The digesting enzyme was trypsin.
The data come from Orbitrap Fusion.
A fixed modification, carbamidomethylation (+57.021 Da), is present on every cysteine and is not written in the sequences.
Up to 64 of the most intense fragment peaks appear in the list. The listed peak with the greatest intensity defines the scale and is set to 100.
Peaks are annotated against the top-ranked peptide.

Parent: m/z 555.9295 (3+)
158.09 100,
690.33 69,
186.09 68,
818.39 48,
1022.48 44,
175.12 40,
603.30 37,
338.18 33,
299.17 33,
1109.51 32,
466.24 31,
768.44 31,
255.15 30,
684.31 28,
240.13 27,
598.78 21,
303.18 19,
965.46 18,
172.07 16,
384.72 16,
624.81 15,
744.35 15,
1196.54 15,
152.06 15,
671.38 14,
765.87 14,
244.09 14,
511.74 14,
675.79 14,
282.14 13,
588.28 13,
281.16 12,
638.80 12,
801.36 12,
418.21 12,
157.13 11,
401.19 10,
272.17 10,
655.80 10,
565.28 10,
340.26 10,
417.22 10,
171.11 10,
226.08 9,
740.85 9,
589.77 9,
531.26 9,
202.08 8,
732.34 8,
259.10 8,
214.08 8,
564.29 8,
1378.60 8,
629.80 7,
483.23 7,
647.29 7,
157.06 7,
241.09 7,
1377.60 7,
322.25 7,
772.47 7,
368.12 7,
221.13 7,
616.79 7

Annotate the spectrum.
y1: 175.12
y2: 338.18
y3: 466.24
y4: 603.30
y5: 690.33
y6: 818.39
y7: 965.46
y7^2: 483.23
y8: 1022.48
y8^2: 511.74
y9: 1109.51
y10: 1196.54
y10^2: 598.78
y11^2: 655.80
y12^2: 684.31
y13^2: 740.85
b2: 186.09
b3: 299.17
y6-NH3: 801.36
y6-NH3^2: 401.19
y10-H2O^2: 589.77
y11-NH3^2: 647.29
y12-NH3^2: 675.79
y13-NH3^2: 732.34
b3-H2O: 281.16
b3-NH3: 282.14
a2: 158.09
int(LG): 171.11
int(GN): 172.07
int(NS): 202.08
int(GNS-H2O): 241.09
int(GNS): 259.10

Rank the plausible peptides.
NALGNSSGFQSHQYR
Certainty: very high, 99%
Close rivals: none close

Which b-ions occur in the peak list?
b2 and b3.